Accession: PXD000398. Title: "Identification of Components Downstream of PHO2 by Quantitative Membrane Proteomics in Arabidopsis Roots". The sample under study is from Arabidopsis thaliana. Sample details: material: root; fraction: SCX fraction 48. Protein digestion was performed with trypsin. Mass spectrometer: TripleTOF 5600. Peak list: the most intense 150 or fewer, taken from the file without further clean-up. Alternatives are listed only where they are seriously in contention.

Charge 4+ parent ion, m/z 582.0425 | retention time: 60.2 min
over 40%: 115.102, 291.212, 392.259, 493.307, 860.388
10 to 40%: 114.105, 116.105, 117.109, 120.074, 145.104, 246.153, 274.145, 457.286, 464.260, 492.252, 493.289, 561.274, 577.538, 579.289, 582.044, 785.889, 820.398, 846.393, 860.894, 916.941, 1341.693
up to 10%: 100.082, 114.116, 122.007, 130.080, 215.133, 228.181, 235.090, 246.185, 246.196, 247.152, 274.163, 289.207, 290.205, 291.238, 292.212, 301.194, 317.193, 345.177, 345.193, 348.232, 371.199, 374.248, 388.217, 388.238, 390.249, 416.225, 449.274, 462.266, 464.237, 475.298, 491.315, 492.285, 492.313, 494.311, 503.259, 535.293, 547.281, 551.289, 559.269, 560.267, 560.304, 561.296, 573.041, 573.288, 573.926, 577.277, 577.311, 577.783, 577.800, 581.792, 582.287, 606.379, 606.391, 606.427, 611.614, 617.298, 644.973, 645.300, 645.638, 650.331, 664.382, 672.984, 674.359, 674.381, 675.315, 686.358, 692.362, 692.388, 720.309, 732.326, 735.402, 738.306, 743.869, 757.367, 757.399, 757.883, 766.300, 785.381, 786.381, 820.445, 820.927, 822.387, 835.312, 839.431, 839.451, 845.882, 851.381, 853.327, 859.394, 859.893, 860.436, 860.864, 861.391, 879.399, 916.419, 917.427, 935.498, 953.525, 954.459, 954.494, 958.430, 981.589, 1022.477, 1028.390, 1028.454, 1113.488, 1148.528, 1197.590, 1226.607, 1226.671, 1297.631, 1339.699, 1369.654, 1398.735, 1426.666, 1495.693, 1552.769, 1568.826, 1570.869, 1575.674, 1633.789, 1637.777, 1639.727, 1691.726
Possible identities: {"(itraq4)-EAFSLFDK(itraq4)DGDGC(mmts)ITTK(itraq4)": "confident, 99%"}
Elemental formula: C93[13C]9H161N22[15N]3O32S2 | Precursor error: +0.6 ppm | Bonds covered: 15 of 16 | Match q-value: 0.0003 | Neutral mass: 2324.141 Da
Assignments: 493.307 -> y3+ | 392.259 -> y2+ | 860.388 -> b13++ | 291.212 -> y1+ | 115.102 -> reporter | 785.889 -> b12++ | 116.105 -> reporter | 114.105 -> reporter | 492.252 -> b3+ | 117.109 -> reporter | 579.289 -> b4+ | 561.274 -> b4-H2O+ | 916.941 -> b14++ | 860.894 -> b13++ iso1 | 582.044 -> precursor++++ | 464.260 -> a3+ | 246.153 -> a1+ | 1341.693 -> b9+ | 577.538 -> precursor-H2O++++ | 692.362 -> b5+ | 674.359 -> b5-H2O+ | 494.311 -> y3+ iso1 | 345.193 -> b2+ | 606.391 -> y4+ | 757.367 -> b11++ | 839.451 -> b6+ | 374.248 -> y2-H2O+ | 1633.789 -> y12+ | 954.459 -> b7+ | 1398.735 -> b10+ | 475.298 -> y3-H2O+ | 1226.671 -> b8+ | 114.116 -> reporter | 664.382 -> a5+ | 851.381 -> b13-H2O++ | 1552.769 -> b12-H2O+ | 317.193 -> a2+ | 650.331 -> internal-FDK(itraq4)D | 743.869 -> y11++ | 861.391 -> b13++ iso2 | 577.783 -> precursor-NH3++++ | 292.212 -> y1+ iso1 | 958.430 -> b15-H2O++ | 503.259 -> internal-DK(itraq4)D | 686.358 -> y10++